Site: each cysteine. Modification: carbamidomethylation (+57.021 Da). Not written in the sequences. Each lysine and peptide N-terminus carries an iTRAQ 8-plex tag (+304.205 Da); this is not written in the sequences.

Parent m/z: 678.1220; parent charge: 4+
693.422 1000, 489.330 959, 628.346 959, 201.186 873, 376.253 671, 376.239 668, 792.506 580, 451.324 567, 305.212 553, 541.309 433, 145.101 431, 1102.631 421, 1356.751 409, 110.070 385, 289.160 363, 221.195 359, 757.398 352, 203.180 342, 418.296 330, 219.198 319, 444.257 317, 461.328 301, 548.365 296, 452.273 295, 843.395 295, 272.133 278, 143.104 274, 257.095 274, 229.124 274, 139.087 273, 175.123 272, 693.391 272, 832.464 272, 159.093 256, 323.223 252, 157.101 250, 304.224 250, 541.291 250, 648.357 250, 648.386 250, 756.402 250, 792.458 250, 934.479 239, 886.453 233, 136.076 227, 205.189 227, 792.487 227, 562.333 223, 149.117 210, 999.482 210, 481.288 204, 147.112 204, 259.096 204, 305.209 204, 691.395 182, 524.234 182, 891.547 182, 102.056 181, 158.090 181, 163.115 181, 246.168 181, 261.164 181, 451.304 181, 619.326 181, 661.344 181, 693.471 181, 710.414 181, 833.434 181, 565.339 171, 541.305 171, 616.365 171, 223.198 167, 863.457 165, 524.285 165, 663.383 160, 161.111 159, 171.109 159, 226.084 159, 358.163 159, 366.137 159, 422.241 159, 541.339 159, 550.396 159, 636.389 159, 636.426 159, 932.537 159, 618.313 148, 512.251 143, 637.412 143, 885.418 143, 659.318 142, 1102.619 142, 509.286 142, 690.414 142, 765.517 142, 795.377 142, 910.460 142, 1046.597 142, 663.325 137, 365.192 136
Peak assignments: 444.26: y4, 541.31: y5 +P, 628.35: y6 +S, 756.40: y7 +Q, 999.48: y9 +NE, 376.25: b1 +A, 489.33: b2 +L, 693.42: b4 +FG, 792.49: b5 +V, 891.55: b6 +V, 158.09: y1-17, 524.29: y5-17, 691.40: int. EKE, 102.06: imm E, 305.21: cleaved tag
Top candidate: ALFGVVEKEENEQSPPTAR - 99%
Mods: only the fixed ones | Molecular formula: C105[13C]14H193N31[15N]2O38 | Theoretical neutral mass: 2708.4595 Da | Mass error: -0.2 ppm | Backbone bonds with an ion: 10 of 18 | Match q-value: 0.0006 | Observed mass: 2708.459 Da | Residues whose order the peaks leave open: F3-G4, E7-E10, N11-E12, P16-R19

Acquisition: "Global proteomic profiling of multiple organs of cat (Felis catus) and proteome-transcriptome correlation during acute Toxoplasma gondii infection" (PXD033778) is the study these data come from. Derived from Felis catus. Conditions of this sample: time: 7 days post-infection. Cleavage enzyme: trypsin. Recorded on TripleTOF 5600.